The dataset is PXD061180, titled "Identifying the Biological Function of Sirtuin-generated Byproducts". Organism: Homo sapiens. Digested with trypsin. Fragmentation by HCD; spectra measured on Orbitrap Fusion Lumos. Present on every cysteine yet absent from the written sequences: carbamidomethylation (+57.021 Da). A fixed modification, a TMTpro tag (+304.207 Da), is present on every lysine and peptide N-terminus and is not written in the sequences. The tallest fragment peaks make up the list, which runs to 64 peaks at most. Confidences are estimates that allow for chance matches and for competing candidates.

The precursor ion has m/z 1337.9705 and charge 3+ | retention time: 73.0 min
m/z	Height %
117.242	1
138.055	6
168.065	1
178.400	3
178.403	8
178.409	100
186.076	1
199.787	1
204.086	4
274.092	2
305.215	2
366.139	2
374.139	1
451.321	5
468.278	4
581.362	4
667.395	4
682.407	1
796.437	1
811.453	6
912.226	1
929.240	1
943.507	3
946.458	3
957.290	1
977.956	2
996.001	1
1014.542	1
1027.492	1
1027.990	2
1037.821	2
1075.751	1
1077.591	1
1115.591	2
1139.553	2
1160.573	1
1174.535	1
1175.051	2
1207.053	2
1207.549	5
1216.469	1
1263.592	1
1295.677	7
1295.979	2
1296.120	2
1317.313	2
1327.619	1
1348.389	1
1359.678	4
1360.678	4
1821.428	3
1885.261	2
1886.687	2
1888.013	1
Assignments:
intact tag: 305.22
y1: 451.32
b1: 468.28
b2: 581.36
y3: 667.40
b3: 682.41
y4: 796.44
b4: 811.45
y5: 943.51
b13++: 977.96
y6: 1014.54
b14++: 1027.49
b14++ isotope: 1027.99
y7: 1115.59
y9-CH4SO: 1295.68
y9: 1359.68
y9 isotope: 1360.68
Peptide call: YITEPEM[+15.9949]VFEEHEVNEDIQPM[+15.9949]TAFESEK
Conf.: fairly confident
Mass error: -1.0 ppm; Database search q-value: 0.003; Protein match: G-rich sequence factor 1 (GRSF1, Q12849); Precursor neutral mass: 4010.890 Da; Order not fixed by the main ion series: P5-E13, N15-Q19, P20-M21, S26-E27